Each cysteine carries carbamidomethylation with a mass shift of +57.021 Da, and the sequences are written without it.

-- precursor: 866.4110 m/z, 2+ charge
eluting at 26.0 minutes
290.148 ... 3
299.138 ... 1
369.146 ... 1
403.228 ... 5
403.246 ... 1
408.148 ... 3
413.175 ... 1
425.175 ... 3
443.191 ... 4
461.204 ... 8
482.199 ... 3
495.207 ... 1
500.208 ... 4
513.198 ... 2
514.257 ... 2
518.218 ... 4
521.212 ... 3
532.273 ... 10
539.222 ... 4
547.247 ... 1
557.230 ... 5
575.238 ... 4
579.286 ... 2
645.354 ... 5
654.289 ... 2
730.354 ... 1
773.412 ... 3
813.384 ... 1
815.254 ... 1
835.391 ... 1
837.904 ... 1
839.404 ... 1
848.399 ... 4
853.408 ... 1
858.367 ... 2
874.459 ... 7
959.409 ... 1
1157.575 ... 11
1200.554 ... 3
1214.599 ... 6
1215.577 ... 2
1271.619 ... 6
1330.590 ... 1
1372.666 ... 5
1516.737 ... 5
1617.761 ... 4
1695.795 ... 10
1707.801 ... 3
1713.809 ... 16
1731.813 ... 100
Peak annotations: precursor = 1731.813; y10 = 1157.575; y4 = 532.273; b6 = 461.204; y7 = 874.459; y12 = 1271.619; y11 = 1214.599; y3 = 403.228; y5 = 645.354; y15 = 1516.737; b8-H2O = 557.230; y13 = 1372.666; b6-H2O = 443.191; b8 = 575.238; b7-H2O = 500.208; b7 = 518.218; y16 = 1617.761; y6 = 773.412; b14 = 1200.554; y2 = 290.148; y10 2+ = 579.286; b11 = 858.367; b9-H2O = 654.289; y4-H2O = 514.257; y14 2+ = 730.354; y17 2+ = 837.904; a8 = 547.247; b12 = 959.409
Peptide candidates: {"GGTGSTGGPGETQIEIDR": "high"}
Modifications: none
Elemental formula: C69H114N22O30
Theoretical neutral mass: 1730.8071 Da
Intensity explained: 77%
Protein: GTPase HflX (hflX, A0A0H3C7H6)
Protein's organism: Caulobacter vibrioides
Observed mass: 1730.807 Da
Order taken from the database: P9-E11, D17-R18

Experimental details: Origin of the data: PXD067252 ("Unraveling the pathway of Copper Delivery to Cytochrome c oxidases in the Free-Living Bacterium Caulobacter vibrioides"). The material is from Caulobacter vibrioides NA1000. Conditions of this sample: strain: NA1000; material: whole cells. Digestion enzyme: trypsin. Instrument for these spectra: timsTOF Pro.